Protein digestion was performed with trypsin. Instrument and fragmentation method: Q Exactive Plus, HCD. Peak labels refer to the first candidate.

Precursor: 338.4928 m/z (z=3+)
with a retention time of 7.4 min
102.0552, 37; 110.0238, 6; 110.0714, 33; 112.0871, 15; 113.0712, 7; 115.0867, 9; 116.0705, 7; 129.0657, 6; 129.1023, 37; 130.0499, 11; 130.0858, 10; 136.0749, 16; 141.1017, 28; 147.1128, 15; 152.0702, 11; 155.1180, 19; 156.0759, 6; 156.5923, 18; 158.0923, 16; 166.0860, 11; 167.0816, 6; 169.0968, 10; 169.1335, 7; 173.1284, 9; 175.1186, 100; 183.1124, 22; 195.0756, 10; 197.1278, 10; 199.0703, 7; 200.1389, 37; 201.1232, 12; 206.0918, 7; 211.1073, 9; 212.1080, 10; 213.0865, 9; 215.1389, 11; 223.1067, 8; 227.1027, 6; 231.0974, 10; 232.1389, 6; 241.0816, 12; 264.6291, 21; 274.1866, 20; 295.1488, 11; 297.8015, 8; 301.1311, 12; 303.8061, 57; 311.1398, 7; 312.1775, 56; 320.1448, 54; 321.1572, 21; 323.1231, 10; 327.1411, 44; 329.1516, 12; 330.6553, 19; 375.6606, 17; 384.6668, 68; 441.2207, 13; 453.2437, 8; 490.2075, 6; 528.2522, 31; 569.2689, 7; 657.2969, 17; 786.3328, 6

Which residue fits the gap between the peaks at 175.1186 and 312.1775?
Delta = 137.0589; match: histidine (H) (residue mass 137.0589).

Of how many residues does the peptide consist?
Peptide length = 8 residues.

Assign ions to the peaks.
175.1186 is y1+ +R, 312.1775 is y2+ +H, 156.5923 is y2++, 441.2207 is y3+ +E, 528.2522 is y4+ +S, 264.6291 is y4++, 657.2969 is y5+ +E, 329.1516 is y5++, 786.3328 is y6+ +E, 158.0923 is y1-NH3+, 295.1488 is y2-NH3+, 212.1080 is y3-H2O++, 320.1448 is y5-H2O++, 384.6668 is y6-H2O++, 211.1073 is b2-NH3+, 200.1389 is a2+, 102.0552 is immonium E, 110.0714 is immonium H, 112.0871 is immonium R-NH3

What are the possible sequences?
1) NLEESEHR	99%

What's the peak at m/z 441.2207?
It is y3+ at m/z 441.2207: the last 3 residues (EHR), charge 1+.

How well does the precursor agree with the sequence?
The error is -0.8 ppm relative to the theoretical m/z of 338.4931.

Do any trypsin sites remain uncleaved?
None.